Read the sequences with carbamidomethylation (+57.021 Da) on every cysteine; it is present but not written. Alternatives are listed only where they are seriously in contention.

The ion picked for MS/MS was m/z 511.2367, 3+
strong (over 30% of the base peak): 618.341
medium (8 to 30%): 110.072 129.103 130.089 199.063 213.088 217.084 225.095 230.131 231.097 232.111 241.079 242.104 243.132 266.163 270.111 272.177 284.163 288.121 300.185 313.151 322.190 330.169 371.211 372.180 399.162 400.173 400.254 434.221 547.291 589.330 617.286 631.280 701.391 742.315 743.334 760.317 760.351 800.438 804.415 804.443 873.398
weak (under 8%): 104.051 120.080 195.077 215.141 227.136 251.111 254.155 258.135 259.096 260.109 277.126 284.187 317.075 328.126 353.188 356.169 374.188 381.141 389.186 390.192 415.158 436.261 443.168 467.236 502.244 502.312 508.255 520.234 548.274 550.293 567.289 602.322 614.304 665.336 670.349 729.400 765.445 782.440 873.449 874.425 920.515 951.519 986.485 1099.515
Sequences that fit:
#1 EEASEILEEMSHK 99%
Chemical formula: C63H102N16O26S
Monoisotopic mass: 1530.6872 Da
Mass error: +0.7 ppm
Measured neutral mass: 1530.688 Da
Order not shown by the fragments: A3-E5, M10-S11, H12-K13
Peaks accounted for:
760.317,y6
631.280,y5
241.079,b2-H2O
110.072,Imm-H
231.097,a2
284.163,y2
742.315,y6-H2O
873.398,y7
353.188,y3-H2O
502.244,y4
259.096,b2
986.485,y8
104.051,Imm-M

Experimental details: The origin of the sample is Mus musculus. The sample: run type: fraction series; material: cardiac mitochondria; extract: SDS-PAGE in-gel tryptic digest. Proteins were subjected to digestion with trypsin. Run on TripleTOF 5600.